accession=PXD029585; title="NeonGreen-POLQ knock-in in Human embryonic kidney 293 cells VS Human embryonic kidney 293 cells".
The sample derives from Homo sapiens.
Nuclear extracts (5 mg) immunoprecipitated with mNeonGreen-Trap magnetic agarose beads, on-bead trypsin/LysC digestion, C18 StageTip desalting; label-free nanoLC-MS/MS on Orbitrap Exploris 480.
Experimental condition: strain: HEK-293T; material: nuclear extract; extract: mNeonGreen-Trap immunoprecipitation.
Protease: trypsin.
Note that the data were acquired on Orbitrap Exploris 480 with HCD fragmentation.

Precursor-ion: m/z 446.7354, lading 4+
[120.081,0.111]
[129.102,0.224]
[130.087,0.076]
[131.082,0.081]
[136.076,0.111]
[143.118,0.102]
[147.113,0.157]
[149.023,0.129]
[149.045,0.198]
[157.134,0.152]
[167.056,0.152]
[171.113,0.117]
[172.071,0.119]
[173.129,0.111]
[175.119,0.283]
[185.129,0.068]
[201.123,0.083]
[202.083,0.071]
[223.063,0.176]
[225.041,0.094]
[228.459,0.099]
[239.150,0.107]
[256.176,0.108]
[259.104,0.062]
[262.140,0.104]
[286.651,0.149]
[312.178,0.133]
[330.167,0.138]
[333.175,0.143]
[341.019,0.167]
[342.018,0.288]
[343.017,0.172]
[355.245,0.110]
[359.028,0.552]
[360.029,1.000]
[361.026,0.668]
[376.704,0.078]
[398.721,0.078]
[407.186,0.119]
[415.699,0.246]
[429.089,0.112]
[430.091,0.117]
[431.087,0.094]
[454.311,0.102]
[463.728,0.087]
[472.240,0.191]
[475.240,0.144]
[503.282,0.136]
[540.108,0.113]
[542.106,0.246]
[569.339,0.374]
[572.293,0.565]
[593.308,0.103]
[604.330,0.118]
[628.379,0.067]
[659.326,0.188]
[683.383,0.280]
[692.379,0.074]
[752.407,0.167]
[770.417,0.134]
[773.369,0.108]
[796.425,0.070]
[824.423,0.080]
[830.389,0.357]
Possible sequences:
1) VRVVDNSALGNSPYHR, 0.99
PTMs: none
Calculated mass: 1782.9125 Da
Backbone bonds with an ion: 14 of 15
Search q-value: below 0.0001
Protein match: Large ribosomal subunit protein uL14m (MRPL14, Q6P1L8)
Protein positions: 38-53
Precursor neutral mass: 1782.912 Da
Order not shown by the fragments: V1-R2
Labelled peaks:
[120.081,0.111] = ?
[129.102,0.224] = ?
[130.087,0.076] = ?
[131.082,0.081] = ?
[136.076,0.111] = Imm-Y
[143.118,0.102] = ?
[147.113,0.157] = ?
[149.023,0.129] = ?
[149.045,0.198] = ?
[157.134,0.152] = ?
[167.056,0.152] = ?
[171.113,0.117] = ?
[172.071,0.119] = ?
[173.129,0.111] = ?
[175.119,0.283] = y1+
[185.129,0.068] = ?
[201.123,0.083] = ?
[202.083,0.071] = ?
[223.063,0.176] = ?
[225.041,0.094] = ?
[228.459,0.099] = ?
[239.150,0.107] = b2-NH3+
[256.176,0.108] = b2+
[259.104,0.062] = int GNS
[262.140,0.104] = ?
[286.651,0.149] = y4++
[312.178,0.133] = y2+
[330.167,0.138] = y5++
[333.175,0.143] = ?
[341.019,0.167] = ?
[342.018,0.288] = ?
[343.017,0.172] = ?
[355.245,0.110] = b3+
[359.028,0.552] = ?
[360.029,1.000] = ?
[361.026,0.668] = ?
[376.704,0.078] = b7-H2O++
[398.721,0.078] = ?
[407.186,0.119] = y7-NH3++
[415.699,0.246] = y7++
[429.089,0.112] = ?
[430.091,0.117] = ?
[431.087,0.094] = ?
[454.311,0.102] = b4+
[463.728,0.087] = y8-NH3++
[472.240,0.191] = y8++
[475.240,0.144] = y3+
[503.282,0.136] = ?
[540.108,0.113] = ?
[542.106,0.246] = ?
[569.339,0.374] = b5+
[572.293,0.565] = y4+
[593.308,0.103] = ?
[604.330,0.118] = ?
[628.379,0.067] = ?
[659.326,0.188] = y5+
[683.383,0.280] = b6+
[692.379,0.074] = ?
[752.407,0.167] = b7-H2O+
[770.417,0.134] = b7+
[773.369,0.108] = y6+
[796.425,0.070] = ?
[824.423,0.080] = b8-NH3+
[830.389,0.357] = y7+